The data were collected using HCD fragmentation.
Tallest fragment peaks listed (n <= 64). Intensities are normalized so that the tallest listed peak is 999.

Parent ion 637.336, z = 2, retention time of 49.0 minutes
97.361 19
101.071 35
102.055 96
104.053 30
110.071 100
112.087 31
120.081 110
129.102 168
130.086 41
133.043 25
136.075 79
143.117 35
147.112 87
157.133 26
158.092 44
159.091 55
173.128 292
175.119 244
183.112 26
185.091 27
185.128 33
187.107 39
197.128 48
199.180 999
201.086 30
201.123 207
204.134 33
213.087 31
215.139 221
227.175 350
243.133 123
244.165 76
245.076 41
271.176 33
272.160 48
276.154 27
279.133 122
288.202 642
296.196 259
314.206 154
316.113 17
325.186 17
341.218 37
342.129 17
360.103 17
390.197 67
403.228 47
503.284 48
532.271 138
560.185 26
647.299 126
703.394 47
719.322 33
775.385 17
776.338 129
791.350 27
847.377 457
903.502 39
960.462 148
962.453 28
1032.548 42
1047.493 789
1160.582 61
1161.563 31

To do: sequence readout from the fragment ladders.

Charge 2+ and m/z 637.336 put the neutral mass of the precursor at 1272.657 Da.

y ladder, read from the C-terminal end, beginning with water plus a proton (19.018):
y1 175.119: +156.101 = R
y2 288.202: +113.083 = L/I
y3 403.228: +115.026 = D
y4 532.271: +129.043 = E
y5 647.299: +115.028 = D
y6 776.338: +129.039 = E
y7 847.377: +71.039 = A
y8 960.462: +113.085 = L/I
y9 1047.493: +87.031 = S
y10 1160.582: +113.089 = L/I
Interval from the last y ion to the full peptide (MH+): 113.08 = L/I

Starting from a proton (1.007), the b series reads from the N-terminus:
b2 227.175: +226.168 = maybe L/I + L/I
b3 314.206: +87.031 = S

Sequence matched: IISIAEDEDLR (theoretical mass 1272.656 Da). The mass differences alone cannot distinguish L from I.

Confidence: confident
Annotated peaks: 102.06 -> imm. E, 112.09 -> imm. R-NH3, 157.13 -> int IA-CO, 158.09 -> y1-NH3, 173.13 -> int IS-CO, 175.12 -> y1, 183.11 -> int IS-H2O, 185.13 -> int IA, 199.18 -> a2, 201.09 -> int AE, 201.12 -> int IS, 227.18 -> b2, 245.08 -> int ED, 271.18 -> y2-NH3, 272.16 -> int SIA, 288.20 -> y2, 296.20 -> b3-H2O, 314.21 -> b3, 316.11 -> int AED, 360.10 -> int DED, 403.23 -> y3, 532.27 -> y4, 647.30 -> y5, 776.34 -> y6, 847.38 -> y7, 960.46 -> y8, 1047.49 -> y9, 1160.58 -> y10